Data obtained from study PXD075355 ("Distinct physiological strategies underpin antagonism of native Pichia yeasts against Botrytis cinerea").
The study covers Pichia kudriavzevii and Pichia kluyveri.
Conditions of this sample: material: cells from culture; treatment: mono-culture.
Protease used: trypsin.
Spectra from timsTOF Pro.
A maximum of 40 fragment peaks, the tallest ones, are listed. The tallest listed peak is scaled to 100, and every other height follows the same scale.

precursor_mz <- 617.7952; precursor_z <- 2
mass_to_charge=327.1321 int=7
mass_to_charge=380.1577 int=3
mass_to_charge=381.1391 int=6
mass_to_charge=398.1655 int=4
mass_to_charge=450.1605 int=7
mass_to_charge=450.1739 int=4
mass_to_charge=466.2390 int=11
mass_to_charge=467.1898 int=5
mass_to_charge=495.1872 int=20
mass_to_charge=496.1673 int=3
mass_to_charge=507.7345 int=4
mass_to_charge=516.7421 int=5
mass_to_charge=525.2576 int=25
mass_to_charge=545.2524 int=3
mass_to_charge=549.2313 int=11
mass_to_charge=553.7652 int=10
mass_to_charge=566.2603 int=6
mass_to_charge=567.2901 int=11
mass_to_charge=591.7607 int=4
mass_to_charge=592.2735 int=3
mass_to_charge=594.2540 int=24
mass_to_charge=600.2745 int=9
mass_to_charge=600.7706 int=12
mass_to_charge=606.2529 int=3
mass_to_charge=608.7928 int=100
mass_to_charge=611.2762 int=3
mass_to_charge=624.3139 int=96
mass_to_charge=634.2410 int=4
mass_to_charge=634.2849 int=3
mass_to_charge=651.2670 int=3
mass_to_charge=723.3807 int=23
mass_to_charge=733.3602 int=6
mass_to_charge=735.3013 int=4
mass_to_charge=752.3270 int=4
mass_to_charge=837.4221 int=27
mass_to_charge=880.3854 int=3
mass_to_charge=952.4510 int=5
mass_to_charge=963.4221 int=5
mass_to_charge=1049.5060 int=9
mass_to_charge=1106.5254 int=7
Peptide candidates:
#1 QGPDNVGTQYR	0.99
Elemental formula: C51H79N17O19
Mass error: +1.6 ppm
Explained intensity: 82%
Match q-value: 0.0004
Measured neutral mass: 1233.576 Da
Order taken from the database: Q9-R11
Labelled peaks:
mass_to_charge=327.1321 int=7 id=int. PDN
mass_to_charge=380.1577 int=3 id=b4-H2O
mass_to_charge=381.1391 int=6 id=b4-NH3
mass_to_charge=398.1655 int=4 id=b4
mass_to_charge=450.1605 int=7 id=unknown
mass_to_charge=450.1739 int=4 id=unknown
mass_to_charge=466.2390 int=11 id=y3
mass_to_charge=467.1898 int=5 id=unknown
mass_to_charge=495.1872 int=20 id=b5-NH3
mass_to_charge=496.1673 int=3 id=unknown
mass_to_charge=507.7345 int=4 id=unknown
mass_to_charge=516.7421 int=5 id=y9-NH3++
mass_to_charge=525.2576 int=25 id=y9++
mass_to_charge=545.2524 int=3 id=y10-NH3++
mass_to_charge=549.2313 int=11 id=unknown
mass_to_charge=553.7652 int=10 id=y10++
mass_to_charge=566.2603 int=6 id=unknown
mass_to_charge=567.2901 int=11 id=y4
mass_to_charge=591.7607 int=4 id=unknown
mass_to_charge=592.2735 int=3 id=unknown
mass_to_charge=594.2540 int=24 id=b6-NH3
mass_to_charge=600.2745 int=9 id=unknown
mass_to_charge=600.7706 int=12 id=unknown
mass_to_charge=606.2529 int=3 id=unknown
mass_to_charge=608.7928 int=100 id=parent-H2O++
mass_to_charge=611.2762 int=3 id=b6
mass_to_charge=624.3139 int=96 id=y5
mass_to_charge=634.2410 int=4 id=unknown
mass_to_charge=634.2849 int=3 id=unknown
mass_to_charge=651.2670 int=3 id=b7-NH3
mass_to_charge=723.3807 int=23 id=y6
mass_to_charge=733.3602 int=6 id=unknown
mass_to_charge=735.3013 int=4 id=unknown
mass_to_charge=752.3270 int=4 id=b8-NH3
mass_to_charge=837.4221 int=27 id=y7
mass_to_charge=880.3854 int=3 id=b9-NH3
mass_to_charge=952.4510 int=5 id=y8
mass_to_charge=963.4221 int=5 id=unknown
mass_to_charge=1049.5060 int=9 id=y9
mass_to_charge=1106.5254 int=7 id=y10